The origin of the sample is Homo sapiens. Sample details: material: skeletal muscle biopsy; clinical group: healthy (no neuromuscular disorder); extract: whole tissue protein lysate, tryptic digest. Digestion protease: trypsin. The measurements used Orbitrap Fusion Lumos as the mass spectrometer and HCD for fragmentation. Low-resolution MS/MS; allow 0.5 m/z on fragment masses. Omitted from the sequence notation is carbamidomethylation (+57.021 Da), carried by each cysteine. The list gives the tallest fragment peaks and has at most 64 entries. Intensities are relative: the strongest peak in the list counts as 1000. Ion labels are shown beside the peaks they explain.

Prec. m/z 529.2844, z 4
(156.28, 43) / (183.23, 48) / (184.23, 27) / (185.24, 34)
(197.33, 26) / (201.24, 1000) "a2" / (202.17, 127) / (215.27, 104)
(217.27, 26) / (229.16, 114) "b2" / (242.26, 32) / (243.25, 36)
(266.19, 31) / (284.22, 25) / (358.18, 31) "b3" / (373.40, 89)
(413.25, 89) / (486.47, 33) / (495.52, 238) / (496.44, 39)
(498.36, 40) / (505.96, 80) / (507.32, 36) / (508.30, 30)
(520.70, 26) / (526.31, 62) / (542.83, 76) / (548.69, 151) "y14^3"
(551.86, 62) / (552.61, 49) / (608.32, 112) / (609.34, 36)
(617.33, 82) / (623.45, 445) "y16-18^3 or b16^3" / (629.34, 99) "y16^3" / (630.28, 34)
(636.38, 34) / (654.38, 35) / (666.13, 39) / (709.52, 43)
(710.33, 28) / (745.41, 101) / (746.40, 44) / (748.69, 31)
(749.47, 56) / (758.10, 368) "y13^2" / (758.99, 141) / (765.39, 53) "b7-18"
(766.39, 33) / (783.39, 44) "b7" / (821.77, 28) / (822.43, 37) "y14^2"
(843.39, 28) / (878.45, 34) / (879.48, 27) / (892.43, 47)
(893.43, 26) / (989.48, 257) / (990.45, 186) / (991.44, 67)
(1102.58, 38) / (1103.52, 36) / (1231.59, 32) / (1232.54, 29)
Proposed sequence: DIEIKPSVELPFHTFN[Deamidated]VK (prob. 50%); or DIEIKPSVELPFHTFNVK at M+1 (prob. 30%); or another sequence or form (prob. 20%)
The extra dalton could be deamidation or an isotope peak.
Observed mass: 2113.108 Da